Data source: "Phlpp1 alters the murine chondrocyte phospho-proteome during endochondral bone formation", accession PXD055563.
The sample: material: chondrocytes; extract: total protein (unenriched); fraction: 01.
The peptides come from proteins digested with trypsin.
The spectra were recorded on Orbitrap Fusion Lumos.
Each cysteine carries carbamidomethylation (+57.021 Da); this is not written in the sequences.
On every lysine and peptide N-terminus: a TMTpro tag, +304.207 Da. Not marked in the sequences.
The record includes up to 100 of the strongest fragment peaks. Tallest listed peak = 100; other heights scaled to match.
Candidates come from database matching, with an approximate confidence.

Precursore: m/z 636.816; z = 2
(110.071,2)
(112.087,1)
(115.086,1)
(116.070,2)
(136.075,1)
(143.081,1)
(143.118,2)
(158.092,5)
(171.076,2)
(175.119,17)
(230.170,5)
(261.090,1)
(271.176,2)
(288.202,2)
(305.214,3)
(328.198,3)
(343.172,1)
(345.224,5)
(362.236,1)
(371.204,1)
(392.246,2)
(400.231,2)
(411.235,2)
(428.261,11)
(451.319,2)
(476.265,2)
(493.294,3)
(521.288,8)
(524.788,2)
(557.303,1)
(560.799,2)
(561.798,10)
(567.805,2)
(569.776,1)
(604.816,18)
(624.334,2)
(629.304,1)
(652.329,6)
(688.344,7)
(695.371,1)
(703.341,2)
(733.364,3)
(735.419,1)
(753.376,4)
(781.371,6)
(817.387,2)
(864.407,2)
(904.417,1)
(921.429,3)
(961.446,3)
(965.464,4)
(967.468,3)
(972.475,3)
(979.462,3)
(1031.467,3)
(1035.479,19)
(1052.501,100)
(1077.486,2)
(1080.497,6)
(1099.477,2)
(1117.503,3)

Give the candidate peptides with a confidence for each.
1. SEMEM(ox)GLR | 0.95

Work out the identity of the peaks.
  112.087 immonium R-NH3
  158.092 y1-NH3
  175.119 y1
  271.176 y2-NH3
  288.202 y2
  305.214 intact tag
  328.198 y3-NH3
  345.224 y3
  392.246 b1
  428.261 y4-CH4SO
  493.294 a2
  521.288 b2
  557.303 y5-CH4SO
  604.816 precursor-CH4SO 2+
  624.334 a3
  652.329 b3
  688.344 y6-CH4SO
  753.376 a4
  781.371 b4
  817.387 y7-CH4SO
  864.407 b5-CH4SO
  921.429 b6-CH4SO
  1080.497 b7-H2O

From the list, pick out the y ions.
y1, y2 and y3.

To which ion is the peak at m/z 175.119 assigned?
The peak at m/z 175.119 is the ion y1, which here means the last residue (R), charge 1+.

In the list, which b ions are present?
b1, b2, b3 and b4.